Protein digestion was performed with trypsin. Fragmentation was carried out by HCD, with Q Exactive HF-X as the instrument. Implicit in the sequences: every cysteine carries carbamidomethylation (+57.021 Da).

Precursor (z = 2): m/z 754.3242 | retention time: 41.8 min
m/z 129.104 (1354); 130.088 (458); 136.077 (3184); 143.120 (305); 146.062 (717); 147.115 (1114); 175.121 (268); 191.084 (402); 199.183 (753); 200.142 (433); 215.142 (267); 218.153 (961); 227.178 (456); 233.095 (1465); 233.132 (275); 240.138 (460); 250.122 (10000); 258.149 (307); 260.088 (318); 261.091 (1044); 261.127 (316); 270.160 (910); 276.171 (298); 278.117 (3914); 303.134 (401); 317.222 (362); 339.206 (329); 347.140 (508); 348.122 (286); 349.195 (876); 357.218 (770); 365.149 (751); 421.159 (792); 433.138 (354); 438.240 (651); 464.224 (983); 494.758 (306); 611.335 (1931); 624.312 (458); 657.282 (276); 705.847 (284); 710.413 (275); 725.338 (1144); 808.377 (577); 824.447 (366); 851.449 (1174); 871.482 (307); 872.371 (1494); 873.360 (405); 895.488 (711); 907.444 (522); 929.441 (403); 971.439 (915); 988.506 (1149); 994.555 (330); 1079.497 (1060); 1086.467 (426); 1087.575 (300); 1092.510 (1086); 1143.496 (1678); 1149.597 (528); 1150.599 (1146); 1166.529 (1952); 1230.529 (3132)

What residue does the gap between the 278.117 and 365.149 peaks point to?
It works out to 87.032, which fits serine (S) (residue mass 87.032).

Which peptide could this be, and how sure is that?
NYSGDVM[+15.9949]NFDMAK
Assignment confidence: 0.99
Other possibilities: none

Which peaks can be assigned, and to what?
y(1)-H2O (129.104), y(1)-NH3 (130.088), imm. Y (136.077), y(1) (147.115), y(2)-H2O (200.142), y(2) (218.153), a(2) (250.122), b(2)-NH3 (261.091), b(2) (278.117), b(3)-H2O (347.140), b(3)-NH3 (348.122), y(3) (349.195), b(3) (365.149), y(4) (464.224), y(6) (725.338), y(7)-CH4SO (808.377), y(7) (872.371), y(8)-CH4SO (907.444), y(8) (971.439), y(10)-CH4SO (1079.497), y(9) (1086.467), y(10) (1143.496), y(11)-CH4SO (1166.529), y(11) (1230.529)